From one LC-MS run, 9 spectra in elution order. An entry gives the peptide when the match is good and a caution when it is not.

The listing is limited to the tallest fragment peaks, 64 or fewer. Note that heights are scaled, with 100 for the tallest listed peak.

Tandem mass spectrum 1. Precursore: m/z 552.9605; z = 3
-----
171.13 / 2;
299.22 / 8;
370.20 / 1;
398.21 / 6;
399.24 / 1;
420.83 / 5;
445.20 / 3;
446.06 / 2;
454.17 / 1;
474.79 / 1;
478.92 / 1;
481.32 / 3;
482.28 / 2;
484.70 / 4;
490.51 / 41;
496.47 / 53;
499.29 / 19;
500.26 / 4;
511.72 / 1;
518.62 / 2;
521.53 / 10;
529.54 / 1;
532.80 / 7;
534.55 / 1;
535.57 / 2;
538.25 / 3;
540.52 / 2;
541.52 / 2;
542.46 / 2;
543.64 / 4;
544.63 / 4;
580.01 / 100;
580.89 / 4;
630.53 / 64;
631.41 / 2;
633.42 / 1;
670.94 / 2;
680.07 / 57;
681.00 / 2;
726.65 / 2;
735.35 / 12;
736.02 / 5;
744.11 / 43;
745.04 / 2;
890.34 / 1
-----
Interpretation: AVQVTGPDGASVQGSKR (confidence 0.90)
Elemental formula: C68H117N23O25; Source protein: Uncharacterized protein (KIW84_073946, A0A9D4VQJ5); Residues whose order the peaks leave open: A1-V2, G6-D8, G9-R17
Ions assigned: 580.01 = y12++, 630.53 = y13++, 680.07 = y14++, 496.47 = y15+++, 744.11 = y15++, 499.29 = b5, 735.35 = y15-NH3++ or y15-H2O++, 299.22 = b3, 532.80 = b12-H2O++, 398.21 = b4, 420.83 = y13+++, 500.26 = b5 isotope, 445.20 = y9++, 538.25 = b6-H2O, 481.32 = b5-H2O, 171.13 = b2, 399.24 = b4 isotope

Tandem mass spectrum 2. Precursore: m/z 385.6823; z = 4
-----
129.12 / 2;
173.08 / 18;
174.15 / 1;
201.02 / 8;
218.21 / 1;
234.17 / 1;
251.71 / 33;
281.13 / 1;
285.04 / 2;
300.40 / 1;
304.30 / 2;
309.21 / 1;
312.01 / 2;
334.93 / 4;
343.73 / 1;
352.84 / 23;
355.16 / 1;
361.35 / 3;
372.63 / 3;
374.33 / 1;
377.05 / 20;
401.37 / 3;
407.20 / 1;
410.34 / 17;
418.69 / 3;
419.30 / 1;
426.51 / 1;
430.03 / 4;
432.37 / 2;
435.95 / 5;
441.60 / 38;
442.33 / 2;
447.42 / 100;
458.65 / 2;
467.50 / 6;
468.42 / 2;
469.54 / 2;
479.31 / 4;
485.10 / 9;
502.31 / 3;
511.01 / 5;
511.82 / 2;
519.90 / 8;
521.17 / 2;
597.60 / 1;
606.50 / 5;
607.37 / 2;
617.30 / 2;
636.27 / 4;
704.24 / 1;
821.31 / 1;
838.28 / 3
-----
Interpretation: unassigned

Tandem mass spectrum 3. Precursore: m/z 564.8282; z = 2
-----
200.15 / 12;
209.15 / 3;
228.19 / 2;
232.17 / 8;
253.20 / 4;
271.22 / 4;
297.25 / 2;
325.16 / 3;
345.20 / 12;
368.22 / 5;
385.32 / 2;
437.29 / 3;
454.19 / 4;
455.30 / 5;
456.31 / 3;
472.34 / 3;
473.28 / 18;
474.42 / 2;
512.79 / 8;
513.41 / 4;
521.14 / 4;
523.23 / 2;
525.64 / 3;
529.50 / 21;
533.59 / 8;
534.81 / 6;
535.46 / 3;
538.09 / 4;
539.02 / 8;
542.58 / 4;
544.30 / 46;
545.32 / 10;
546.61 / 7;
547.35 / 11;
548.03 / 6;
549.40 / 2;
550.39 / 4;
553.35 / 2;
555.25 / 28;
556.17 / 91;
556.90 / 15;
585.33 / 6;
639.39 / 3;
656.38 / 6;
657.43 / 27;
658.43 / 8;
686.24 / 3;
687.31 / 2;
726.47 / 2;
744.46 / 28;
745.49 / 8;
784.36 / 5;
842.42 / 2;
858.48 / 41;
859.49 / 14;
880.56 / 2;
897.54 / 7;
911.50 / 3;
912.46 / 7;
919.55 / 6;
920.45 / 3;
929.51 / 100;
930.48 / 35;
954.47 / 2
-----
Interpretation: AKANSLAQLGR (confidence 0.99)
Elemental formula: C47H85N17O15; Source protein: Fructose-bisphosphate aldolase (KIW84_065976, A0A9D4WGV9); Residues whose order the peaks leave open: none
Ions assigned: 929.51 = y9, 556.17 = precursor-H2O++, 544.30 = y5, 858.48 = y8, 930.48 = y9 isotope, 744.46 = y7, 657.43 = y6, 529.50 = y10++, 473.28 = y4, 859.49 = y8 isotope, 200.15 = b2, 345.20 = y3, 545.32 = y5 isotope, 232.17 = y2, 745.49 = y7 isotope, 658.43 = y6 isotope, 897.54 = b9, 912.46 = y9-NH3, 656.38 = b7, 585.33 = b6, 784.36 = b8, 368.22 = b4-NH3, 271.22 = b3, 253.20 = b3-H2O, 454.19 = b5-H2O, 472.34 = b5, 911.50 = y9-H2O, 385.32 = b4, 474.42 = y4 isotope, 726.47 = y7-H2O, 880.56 = b9-NH3, 954.47 = b10

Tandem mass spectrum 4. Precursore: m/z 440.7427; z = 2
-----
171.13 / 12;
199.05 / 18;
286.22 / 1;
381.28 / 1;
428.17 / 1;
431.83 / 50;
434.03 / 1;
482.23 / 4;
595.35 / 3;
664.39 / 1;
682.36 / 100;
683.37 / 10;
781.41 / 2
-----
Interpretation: VVSETAFK (confidence 0.90)
Elemental formula: C40H65N9O13; Source protein: Uncharacterized protein (KIW84_014895, A0A9D5H070); Residues whose order the peaks leave open: E4-K8
Ions assigned: 682.36 = y6, 431.83 = precursor-H2O++, 199.05 = b2, 171.13 = a2, 683.37 = y6 isotope, 595.35 = y5, 781.41 = y7, 664.39 = y6-H2O, 286.22 = b3

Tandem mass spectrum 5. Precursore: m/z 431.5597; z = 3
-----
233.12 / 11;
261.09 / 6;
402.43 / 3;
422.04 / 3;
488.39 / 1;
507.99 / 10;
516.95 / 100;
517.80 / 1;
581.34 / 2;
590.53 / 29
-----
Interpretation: LFGGDIDKHYK (confidence 0.90)
Elemental formula: C60H89N15O17; Residues whose order the peaks leave open: G3-D5, I6-K11
Ions assigned: 516.95 = y9++, 590.53 = y10++, 233.12 = a2, 507.99 = y9-H2O++, 261.09 = b2, 402.43 = y6++, 581.34 = y10-H2O++

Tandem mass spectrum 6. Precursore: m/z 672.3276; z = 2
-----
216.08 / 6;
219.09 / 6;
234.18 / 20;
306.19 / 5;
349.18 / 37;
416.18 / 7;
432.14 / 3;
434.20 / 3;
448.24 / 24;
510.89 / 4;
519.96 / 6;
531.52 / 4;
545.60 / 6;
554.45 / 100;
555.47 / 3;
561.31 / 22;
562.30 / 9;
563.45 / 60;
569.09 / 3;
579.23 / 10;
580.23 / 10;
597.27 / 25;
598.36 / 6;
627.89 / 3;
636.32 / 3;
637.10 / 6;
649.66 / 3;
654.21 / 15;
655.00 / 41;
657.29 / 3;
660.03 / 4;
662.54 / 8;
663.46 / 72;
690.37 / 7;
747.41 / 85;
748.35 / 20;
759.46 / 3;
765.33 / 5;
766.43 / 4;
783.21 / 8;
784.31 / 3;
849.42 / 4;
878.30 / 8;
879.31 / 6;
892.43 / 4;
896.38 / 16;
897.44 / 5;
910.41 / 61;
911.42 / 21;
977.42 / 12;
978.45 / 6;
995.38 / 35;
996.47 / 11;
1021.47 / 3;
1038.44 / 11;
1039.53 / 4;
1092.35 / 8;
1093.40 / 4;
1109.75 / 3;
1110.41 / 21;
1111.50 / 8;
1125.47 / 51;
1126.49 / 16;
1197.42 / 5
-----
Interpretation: AFSQYGEIVDSK (confidence 0.99)
Elemental formula: C60H90N14O21; Source protein: RRM domain-containing protein (KIW84_074274, A0A9D5A092); Residues whose order the peaks leave open: A1-F2
Ions assigned: 554.45 = y10-H2O++, 747.41 = y7, 663.46 = precursor-H2O++, 910.41 = y8, 563.45 = y10++, 1125.47 = y10, 349.18 = y3, 995.38 = b9, 597.27 = b5, 448.24 = y4, 561.31 = y5, 911.42 = y8 isotope, 1110.41 = b10, 748.35 = y7 isotope, 234.18 = y2, 1126.49 = y10 isotope, 896.38 = b8, 654.21 = b6, 977.42 = b9-H2O, 1038.44 = y9, 996.47 = b9 isotope, 579.23 = b5-H2O, 562.30 = y5 isotope, 878.30 = b8-H2O, 1111.50 = b10 isotope, 783.21 = b7, 416.18 = b4-H2O, 690.37 = y6, 598.36 = b5 isotope, 216.08 = y2-H2O, 219.09 = b2, 897.44 = b8 isotope, 1197.42 = b11, 765.33 = b7-H2O, 306.19 = b3, 892.43 = y8-H2O, 1039.53 = y9 isotope, 1021.47 = y9-NH3, 434.20 = b4, 784.31 = b7 isotope, 636.32 = b6-H2O

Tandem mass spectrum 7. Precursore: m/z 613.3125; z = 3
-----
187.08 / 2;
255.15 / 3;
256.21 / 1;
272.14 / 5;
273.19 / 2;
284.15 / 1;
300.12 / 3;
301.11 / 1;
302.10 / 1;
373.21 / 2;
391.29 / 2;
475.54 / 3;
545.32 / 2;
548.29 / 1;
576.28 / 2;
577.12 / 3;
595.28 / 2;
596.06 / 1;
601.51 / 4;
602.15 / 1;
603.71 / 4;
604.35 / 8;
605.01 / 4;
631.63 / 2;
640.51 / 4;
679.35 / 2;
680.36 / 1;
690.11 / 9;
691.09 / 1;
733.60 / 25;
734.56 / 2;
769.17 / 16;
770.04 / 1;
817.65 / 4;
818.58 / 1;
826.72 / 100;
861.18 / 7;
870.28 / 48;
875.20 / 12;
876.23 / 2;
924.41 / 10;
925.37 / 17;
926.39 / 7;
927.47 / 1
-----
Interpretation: VSDASVQSDMKLWPFK (confidence 0.99)
Elemental formula: C83H128N20O25S; Residues whose order the peaks leave open: S5-V6, Q7-L12, W13-K16
Ions assigned: 826.72 = y14++, 870.28 = y15++, 733.60 = y12++, 769.17 = y13++, 690.11 = y5 or y11++, 640.51 = y10++, 577.12 = y4

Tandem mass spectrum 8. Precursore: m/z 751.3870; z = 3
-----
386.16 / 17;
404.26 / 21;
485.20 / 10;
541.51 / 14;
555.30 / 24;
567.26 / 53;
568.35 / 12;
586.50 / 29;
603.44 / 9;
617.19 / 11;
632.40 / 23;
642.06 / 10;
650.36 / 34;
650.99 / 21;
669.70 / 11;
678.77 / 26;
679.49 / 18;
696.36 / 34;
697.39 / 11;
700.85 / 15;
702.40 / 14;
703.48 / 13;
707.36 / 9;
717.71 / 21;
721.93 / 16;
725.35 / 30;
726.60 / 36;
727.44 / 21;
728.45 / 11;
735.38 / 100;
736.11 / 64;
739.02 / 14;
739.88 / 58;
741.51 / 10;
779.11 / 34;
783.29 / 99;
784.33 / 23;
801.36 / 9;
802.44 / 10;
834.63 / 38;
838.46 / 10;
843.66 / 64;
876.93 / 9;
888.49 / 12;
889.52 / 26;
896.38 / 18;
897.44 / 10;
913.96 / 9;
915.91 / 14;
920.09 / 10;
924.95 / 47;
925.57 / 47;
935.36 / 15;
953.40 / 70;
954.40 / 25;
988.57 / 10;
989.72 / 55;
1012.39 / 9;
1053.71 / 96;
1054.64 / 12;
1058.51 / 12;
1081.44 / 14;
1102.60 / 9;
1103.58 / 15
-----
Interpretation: KGVEAFIPTDLQGLSEYEQK (confidence 0.99)
Elemental formula: C101H158N24O34; Residues whose order the peaks leave open: K1-E4, I7-D10
Ions assigned: 735.38 = b14++, 783.29 = y6, 1053.71 = b19++, 953.40 = y8, 843.66 = b16++, 989.72 = b18++, 567.26 = y4, 924.95 = b17++, 834.63 = b16-H2O++, 726.60 = b14-H2O++, 696.36 = y5, 779.11 = b15++, 650.36 = b12++, 586.50 = b11++, 678.77 = b13++, 954.40 = y8 isotope, 632.40 = b6, 784.33 = y6 isotope, 404.26 = y3, 896.38 = y7, 1081.44 = y9, 568.35 = y4 isotope, 1058.51 = b10, 697.39 = y5 isotope, 920.09 = y16++, 897.44 = y7 isotope, 485.20 = b5

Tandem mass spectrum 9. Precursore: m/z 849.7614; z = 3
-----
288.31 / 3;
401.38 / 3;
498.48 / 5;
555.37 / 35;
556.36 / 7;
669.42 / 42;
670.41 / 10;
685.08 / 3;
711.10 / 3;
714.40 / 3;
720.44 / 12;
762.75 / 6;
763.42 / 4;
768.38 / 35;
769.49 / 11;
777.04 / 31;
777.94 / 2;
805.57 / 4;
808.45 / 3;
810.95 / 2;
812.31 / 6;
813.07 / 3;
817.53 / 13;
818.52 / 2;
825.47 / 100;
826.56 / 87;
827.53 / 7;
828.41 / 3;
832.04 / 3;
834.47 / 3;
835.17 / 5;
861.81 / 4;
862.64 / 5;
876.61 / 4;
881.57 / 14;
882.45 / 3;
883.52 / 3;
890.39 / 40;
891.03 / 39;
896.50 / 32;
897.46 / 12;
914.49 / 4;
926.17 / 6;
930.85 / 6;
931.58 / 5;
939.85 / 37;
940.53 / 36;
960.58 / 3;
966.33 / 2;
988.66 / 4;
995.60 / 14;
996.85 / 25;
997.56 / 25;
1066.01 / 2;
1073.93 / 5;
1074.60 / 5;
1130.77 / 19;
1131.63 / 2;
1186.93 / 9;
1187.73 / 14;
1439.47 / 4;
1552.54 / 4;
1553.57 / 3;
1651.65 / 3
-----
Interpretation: SAWMTDEEFGREIVAGVNPGLIR (confidence 0.90)
Elemental formula: C112H175N31O35S; Source protein: Lipoxygenase (KIW84_045830, A0A9D4XK01); Residues whose order the peaks leave open: S1-E12, P19-G20
Ions assigned: 825.47 = y8, 669.42 = y6, 890.39 = b16++, 939.85 = b17++, 768.38 = y7, 555.37 = y5, 896.50 = y9, 777.04 = b13++, 996.85 = b18++, 1130.77 = b21++, 881.57 = b16-H2O++, 995.60 = y10, 817.53 = b14-H2O++, 720.44 = b12++, 897.46 = y9 isotope, 769.49 = y7 isotope, 670.41 = y6 isotope, 1186.93 = b22++, 556.36 = y5 isotope, 1073.93 = b20++, 498.48 = y10++, 1552.54 = b13, 861.81 = b15++, 1439.47 = b12, 1553.57 = b13 isotope, 288.31 = y2, 808.45 = y8-NH3, 401.38 = y3, 1651.65 = b14

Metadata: The analysed material came from Lathyrus oleraceus. The study compares root proteome responses of a highly symbiotically responsive pea genotype (k-8274) and a low-responsive genotype (k-3358) grown in non-sterile soil. Plants were left uninoculated, given mineral nitrogen, inoculated with rhizobia, or co-inoculated with rhizobia and arbuscular mycorrhizal fungi, and roots were harvested after four weeks. This deposit holds only a subset of runs (control and rhizobia plus AMF). Roots ground frozen, phenol extraction with methanol/ammonium acetate precipitation, TCEP/iodoacetamide, trypsin digestion, C18 stage-tip cleanup; label-free nanoLC (PepMap C18) DDA on LTQ-Orbitrap XL. Conditions of this sample: strain: k-3358 (low responsive); material: root; treatment: non-inoculated control; time: 4 weeks growth; medium: non-sterile soil. Digestion: trypsin. Fragmentation type: CID. Fragment masses are of low resolution, good to about 0.5 m/z.